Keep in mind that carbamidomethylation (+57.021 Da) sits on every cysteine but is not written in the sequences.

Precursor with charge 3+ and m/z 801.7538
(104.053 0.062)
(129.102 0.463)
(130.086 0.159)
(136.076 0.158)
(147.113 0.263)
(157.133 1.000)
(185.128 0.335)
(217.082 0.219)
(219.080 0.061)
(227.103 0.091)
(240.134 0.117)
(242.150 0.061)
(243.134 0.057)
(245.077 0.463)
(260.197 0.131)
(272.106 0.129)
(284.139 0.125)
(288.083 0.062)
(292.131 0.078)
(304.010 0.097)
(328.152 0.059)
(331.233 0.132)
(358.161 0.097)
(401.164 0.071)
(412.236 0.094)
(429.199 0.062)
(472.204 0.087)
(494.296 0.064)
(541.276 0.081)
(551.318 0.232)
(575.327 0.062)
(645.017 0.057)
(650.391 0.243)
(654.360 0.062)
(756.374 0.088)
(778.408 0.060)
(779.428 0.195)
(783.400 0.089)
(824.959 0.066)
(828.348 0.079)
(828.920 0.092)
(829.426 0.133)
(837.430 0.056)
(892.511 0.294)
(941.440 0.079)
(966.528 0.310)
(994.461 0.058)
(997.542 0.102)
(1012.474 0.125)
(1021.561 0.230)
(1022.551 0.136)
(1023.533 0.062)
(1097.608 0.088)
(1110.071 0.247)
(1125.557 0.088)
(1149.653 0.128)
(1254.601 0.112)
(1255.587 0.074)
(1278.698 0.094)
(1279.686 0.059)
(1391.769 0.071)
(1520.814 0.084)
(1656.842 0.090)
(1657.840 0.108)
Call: ALGDDPWKEIEKELEVGYAIK (prob. 99%)
PTMs: none
Monoisotopic mass: 2402.2369 Da
Matched intensity: 70%
Cleavages seen: 17 of 20
Source protein: Ribosomal protein S1 (rpsA, A0AAI8MLW1)
Location: 268-288
Protein's organism: Helicobacter cinaedi
Order not shown by the fragments: A1-L2, P6-W7
Peak annotations:
- y1-H2O, 129.102
- y1-NH3, 130.086
- Y immonium, 136.076
- y1, 147.113
- a2, 157.133
- b2, 185.128
- b3, 242.150
- int(EI), 243.134
- y2, 260.197
- int(PW), 284.139
- int(GDD), 288.083
- int(GYA), 292.131
- y3, 331.233
- int(LGDD), 401.164
- int(PWK), 412.236
- b5, 472.204
- y4, 494.296
- int(PWKE), 541.276
- y5, 551.318
- y10++, 575.327
- y6, 650.391
- int(PWKEI), 654.360
- b13++, 756.374
- y7, 779.428
- int(PWKEIE), 783.400
- y14++, 824.959
- y8, 892.511
- y16++, 966.528
- b9-H2O, 994.461
- b9, 1012.474
- y9, 1021.561
- y19++, 1110.071
- b10, 1125.557
- y10, 1149.653
- b11, 1254.601
- y11, 1278.698
- y12, 1391.769
- y13, 1520.814

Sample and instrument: Taxon: Helicobacter cinaedi CCUG 18818 = ATCC BAA-847. Proteins were cut into peptides with trypsin. Measurements were performed with Q Exactive HF as the instrument.